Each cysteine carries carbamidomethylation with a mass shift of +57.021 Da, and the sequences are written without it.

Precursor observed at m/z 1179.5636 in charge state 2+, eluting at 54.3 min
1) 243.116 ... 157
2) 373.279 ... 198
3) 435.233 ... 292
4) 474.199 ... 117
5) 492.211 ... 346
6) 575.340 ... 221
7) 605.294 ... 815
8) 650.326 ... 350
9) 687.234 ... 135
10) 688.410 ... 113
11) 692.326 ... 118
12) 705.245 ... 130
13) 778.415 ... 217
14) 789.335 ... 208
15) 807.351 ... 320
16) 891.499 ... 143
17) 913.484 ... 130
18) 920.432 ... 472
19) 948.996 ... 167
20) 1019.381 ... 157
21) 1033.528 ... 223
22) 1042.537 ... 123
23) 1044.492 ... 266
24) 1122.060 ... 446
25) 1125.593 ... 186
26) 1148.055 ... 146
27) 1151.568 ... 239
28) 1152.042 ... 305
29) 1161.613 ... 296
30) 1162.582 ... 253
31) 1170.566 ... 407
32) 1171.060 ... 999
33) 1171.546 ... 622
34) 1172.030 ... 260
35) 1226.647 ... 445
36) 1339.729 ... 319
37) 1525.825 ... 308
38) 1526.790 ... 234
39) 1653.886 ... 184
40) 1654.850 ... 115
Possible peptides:
#1 DCGEATAQWITSFLKSQPYR 99%
Mods: only the fixed ones
Monoisotopic mass: 2357.1110 Da
Share of listed intensity explained: 47%
Backbone bonds with an ion: 12 of 19
Order not fixed by the main ion series: C2-E4, T6-A7, S12-F13, S16-Q17, P18-R20
Assigned peaks:
1) 243.116 ... 157 unknown
2) 373.279 ... 198 unknown
3) 435.233 ... 292 y3+
4) 474.199 ... 117 unknown
5) 492.211 ... 346 unknown
6) 575.340 ... 221 unknown
7) 605.294 ... 815 unknown
8) 650.326 ... 350 y5+
9) 687.234 ... 135 b7-H2O+
10) 688.410 ... 113 unknown
11) 692.326 ... 118 unknown
12) 705.245 ... 130 b7+
13) 778.415 ... 217 y6+
14) 789.335 ... 208 unknown
15) 807.351 ... 320 unknown
16) 891.499 ... 143 y7+
17) 913.484 ... 130 y15++
18) 920.432 ... 472 unknown
19) 948.996 ... 167 y16++
20) 1019.381 ... 157 b9+
21) 1033.528 ... 223 y18-NH3++
22) 1042.537 ... 123 unknown
23) 1044.492 ... 266 unknown
24) 1122.060 ... 446 y19++
25) 1125.593 ... 186 y9+
26) 1148.055 ... 146 unknown
27) 1151.568 ... 239 unknown
28) 1152.042 ... 305 unknown
29) 1161.613 ... 296 unknown
30) 1162.582 ... 253 unknown
31) 1170.566 ... 407 precursor-H2O++
32) 1171.060 ... 999 precursor-NH3++
33) 1171.546 ... 622 unknown
34) 1172.030 ... 260 unknown
35) 1226.647 ... 445 y10+
36) 1339.729 ... 319 y11+
37) 1525.825 ... 308 y12+
38) 1526.790 ... 234 unknown
39) 1653.886 ... 184 y13+
40) 1654.850 ... 115 unknown

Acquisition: Recorded for this sample: run type: standard. MS/MS fragmentation: HCD. Sample: chemically synthesised peptides.